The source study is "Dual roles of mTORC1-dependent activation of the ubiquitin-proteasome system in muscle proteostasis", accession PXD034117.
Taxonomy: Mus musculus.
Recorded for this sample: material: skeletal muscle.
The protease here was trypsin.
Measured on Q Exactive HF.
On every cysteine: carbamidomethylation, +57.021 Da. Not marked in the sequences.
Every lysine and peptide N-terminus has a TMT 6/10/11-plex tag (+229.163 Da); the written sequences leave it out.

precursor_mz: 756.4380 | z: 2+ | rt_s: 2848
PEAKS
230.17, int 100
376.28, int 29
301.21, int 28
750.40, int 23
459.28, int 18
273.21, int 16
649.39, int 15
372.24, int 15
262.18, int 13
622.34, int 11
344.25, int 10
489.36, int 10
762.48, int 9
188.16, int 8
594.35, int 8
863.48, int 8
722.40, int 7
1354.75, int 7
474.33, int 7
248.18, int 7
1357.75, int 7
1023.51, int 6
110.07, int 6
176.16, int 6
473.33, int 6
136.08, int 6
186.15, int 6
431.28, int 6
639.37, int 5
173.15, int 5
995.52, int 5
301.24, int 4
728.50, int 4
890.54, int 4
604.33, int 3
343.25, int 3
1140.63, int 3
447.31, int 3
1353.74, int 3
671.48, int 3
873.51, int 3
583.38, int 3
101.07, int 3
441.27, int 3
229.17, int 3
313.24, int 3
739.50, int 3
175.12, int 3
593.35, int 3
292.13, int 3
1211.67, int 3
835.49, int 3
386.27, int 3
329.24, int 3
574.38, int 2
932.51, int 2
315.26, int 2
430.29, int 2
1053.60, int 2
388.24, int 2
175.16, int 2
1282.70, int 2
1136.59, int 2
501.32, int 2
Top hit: AASYQLCLK 0.99
Modifications: only the fixed ones; Formula: C62[13C]8H116N14[15N]2O18S; Calculated mass: 1510.8583 Da; Share of listed intensity explained: 71%; Backbone bonds with an ion: 8 of 8; From protein: PDZ and LIM domain protein 3 (Pdlim3, O70209); Species: Mus musculus; Order taken from the database: none
Peaks accounted for: 230.17 -> intact tag; 376.28 -> y1; 301.21 -> b1; 750.40 -> b5; 459.28 -> b3; 273.21 -> a1; 649.39 -> y3; 372.24 -> b2; 622.34 -> b4; 344.25 -> a2; 489.36 -> y2; 762.48 -> y4; 594.35 -> a4; 863.48 -> b6; 722.40 -> a5; 1023.51 -> b7; 136.08 -> Imm-Y; 431.28 -> a3; 995.52 -> a7; 890.54 -> y5; 604.33 -> b4-H2O; 1140.63 -> y7; 873.51 -> y5-NH3; 101.07 -> Imm-Q; 441.27 -> b3-H2O; 292.13 -> int(YQ); 1211.67 -> y8; 835.49 -> a6; 1053.60 -> y6; 1136.59 -> b8